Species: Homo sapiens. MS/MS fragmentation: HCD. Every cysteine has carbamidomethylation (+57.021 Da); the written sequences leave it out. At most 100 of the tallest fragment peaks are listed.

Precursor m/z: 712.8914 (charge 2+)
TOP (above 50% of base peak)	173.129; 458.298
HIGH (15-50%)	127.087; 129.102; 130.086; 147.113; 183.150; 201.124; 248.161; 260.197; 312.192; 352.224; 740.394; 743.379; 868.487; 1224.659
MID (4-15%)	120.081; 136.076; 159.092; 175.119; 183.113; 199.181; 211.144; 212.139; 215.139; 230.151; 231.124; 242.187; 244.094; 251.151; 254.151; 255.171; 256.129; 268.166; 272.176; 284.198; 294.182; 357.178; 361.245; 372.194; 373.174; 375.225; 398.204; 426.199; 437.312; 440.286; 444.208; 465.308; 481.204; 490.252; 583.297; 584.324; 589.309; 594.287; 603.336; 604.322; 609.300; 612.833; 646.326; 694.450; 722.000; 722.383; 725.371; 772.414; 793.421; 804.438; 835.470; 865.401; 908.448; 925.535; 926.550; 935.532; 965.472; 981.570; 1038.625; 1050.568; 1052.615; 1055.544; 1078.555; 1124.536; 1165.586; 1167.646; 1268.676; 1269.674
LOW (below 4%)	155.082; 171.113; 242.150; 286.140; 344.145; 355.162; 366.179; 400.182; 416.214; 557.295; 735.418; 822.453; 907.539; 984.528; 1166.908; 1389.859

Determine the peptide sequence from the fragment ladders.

The precursor is at m/z 712.8914, its charge is 2+, and its neutral mass is 1423.768 Da.

Here is the y series, read from the C-terminus and starting from water plus a proton (19.018):
y1 147.113: +128.095 = K
y2 260.197: +113.084 = L/I
y3 375.225: +115.028 = D
y4 490.252: +115.027 = D
y5 603.336: +113.084 = L/I
y6 740.394: +137.058 = H
y7 868.487: +128.093 = K
y8 981.570: +113.083 = L/I
y9 1052.615: +71.045 = A
y10 1167.646: +115.031 = D
y11 1224.659: +57.013 = G
MH+ minus the last y ion: 200.12 = tentatively L/I + S, or T + V, order unknown

Series: b; read from: N-terminus; start: a proton (1.007):
b2 201.124: +200.117 = tentatively L/I + S, or T + V, order unknown
b4 373.174: +172.050 = tentatively D + G, order unknown
b5 444.208: +71.034 = A
b6 557.295: +113.087 = L/I
b8 822.453: +265.158 = tentatively H + K, order unknown
b9 935.532: +113.079 = L/I
b10 1050.568: +115.036 = D
b11 1165.586: +115.018 = D
From the final b ion to the whole peptide (MH+ minus water): 241.18 = tentatively K + L/I, order unknown

Reading, N- to C-terminus: <gap 200.117>GDALKHLDDLK (unresolved stretches are given as masses). I and L are not distinguished.

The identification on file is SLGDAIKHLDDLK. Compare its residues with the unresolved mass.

200.117 = SL (calculated 200.116)
Whole peptide: calculated 1423.767 Da, measured 1423.768.

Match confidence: 0.99
Peak identities: 147.11 (y1) | 260.20 (y2) | 375.23 (y3) | 490.25 (y4) | 603.34 (y5) | 740.39 (y6) | 868.49 (y7) | 981.57 (y8) | 1052.62 (y9) | 1167.65 (y10) | 584.32 (y10++) | 1224.66 (y11) | 612.83 (y11++) | 201.12 (b2) | 373.17 (b4) | 444.21 (b5) | 557.30 (b6) | 822.45 (b8) | 935.53 (b9) | 1050.57 (b10) | 1165.59 (b11) | 583.30 (b11++) | 129.10 (y1-H2O) | 130.09 (y1-NH3) | 242.19 (y2-H2O) | 722.38 (y6-H2O) | 604.32 (y11-NH3++) | 183.11 (b2-H2O) | 355.16 (b4-H2O) | 426.20 (b5-H2O) | 804.44 (b8-H2O) | 173.13 (a2) | 230.15 (a3) | 416.21 (a5) | 907.54 (a9) | 244.09 (internal GDA) | 286.14 (internal LGD) | 344.15 (internal LDD) | 357.18 (internal LGDA) | 366.18 (internal HLD) | 481.20 (internal HLDD)